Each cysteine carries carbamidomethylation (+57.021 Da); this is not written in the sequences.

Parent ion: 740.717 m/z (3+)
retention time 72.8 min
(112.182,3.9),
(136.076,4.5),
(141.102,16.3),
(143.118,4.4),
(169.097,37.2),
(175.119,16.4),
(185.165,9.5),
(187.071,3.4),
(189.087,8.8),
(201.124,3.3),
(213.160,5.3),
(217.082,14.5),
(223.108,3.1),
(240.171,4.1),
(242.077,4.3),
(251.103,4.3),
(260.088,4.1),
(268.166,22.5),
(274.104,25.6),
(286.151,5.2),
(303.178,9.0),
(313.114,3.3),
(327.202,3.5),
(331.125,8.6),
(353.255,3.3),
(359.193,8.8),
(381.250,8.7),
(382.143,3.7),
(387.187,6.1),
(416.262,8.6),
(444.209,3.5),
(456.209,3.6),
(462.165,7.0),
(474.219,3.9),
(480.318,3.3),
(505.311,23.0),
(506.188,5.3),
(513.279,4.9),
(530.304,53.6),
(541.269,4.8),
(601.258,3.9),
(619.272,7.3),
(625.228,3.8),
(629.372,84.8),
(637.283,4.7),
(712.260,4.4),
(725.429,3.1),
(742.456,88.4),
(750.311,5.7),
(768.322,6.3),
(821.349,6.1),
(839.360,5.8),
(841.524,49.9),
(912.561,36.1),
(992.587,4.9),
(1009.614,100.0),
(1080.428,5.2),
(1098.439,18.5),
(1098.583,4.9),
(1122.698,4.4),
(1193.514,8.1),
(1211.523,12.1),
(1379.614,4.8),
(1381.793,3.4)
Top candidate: SEGLSYMAGSDLPAVLVNIQR
Estimated confidence: 0.99
Theoretical neutral mass: 2219.1256 Da; Bonds covered: 17 of 20; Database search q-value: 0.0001; Source protein: 3-methyl-2-oxobutanoate dehydrogenase subunit VorB (vorB, A0A857DJL7)
Ions assigned:
m/z 136.076: Y immonium
m/z 141.102: internal PA-CO
m/z 169.097: internal PA
m/z 175.119: y1
m/z 185.165: internal VL-CO
m/z 187.071: internal EG
m/z 189.087: a2
m/z 201.124: internal LS
m/z 213.160: internal VL
m/z 217.082: b2
m/z 223.108: internal SY-CO
m/z 242.077: internal GSD-H2O
m/z 251.103: internal SY
m/z 260.088: internal GSD
m/z 268.166: internal PAV
m/z 274.104: b3
m/z 286.151: y2-NH3
m/z 303.178: y2
m/z 327.202: internal LVN
m/z 331.125: internal AGSD
m/z 359.193: a4
m/z 381.250: internal LPAV
m/z 382.143: internal SYM
m/z 387.187: b4
m/z 416.262: y3
m/z 456.209: b5-H2O
m/z 474.219: b5
m/z 480.318: internal PAVLV
m/z 505.311: y9++
m/z 513.279: y4-NH3
m/z 530.304: y4
m/z 619.272: b6-H2O
m/z 629.372: y5
m/z 637.283: b6
m/z 725.429: y6-NH3
m/z 742.456: y6
m/z 750.311: b7-H2O
m/z 768.322: b7
m/z 821.349: b8-H2O
m/z 839.360: b8
m/z 841.524: y7
m/z 912.561: y8
m/z 992.587: y9-NH3
m/z 1009.614: y9
m/z 1080.428: b11-H2O
m/z 1098.439: b11
m/z 1122.698: y10
m/z 1193.514: b12-H2O
m/z 1211.523: b12
m/z 1379.614: b14

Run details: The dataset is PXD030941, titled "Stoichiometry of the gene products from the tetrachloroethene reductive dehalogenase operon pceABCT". Species sampled: Dehalobacter restrictus. Protease: trypsin. Instrument: Orbitrap Exploris 480 (fragmentation by HCD).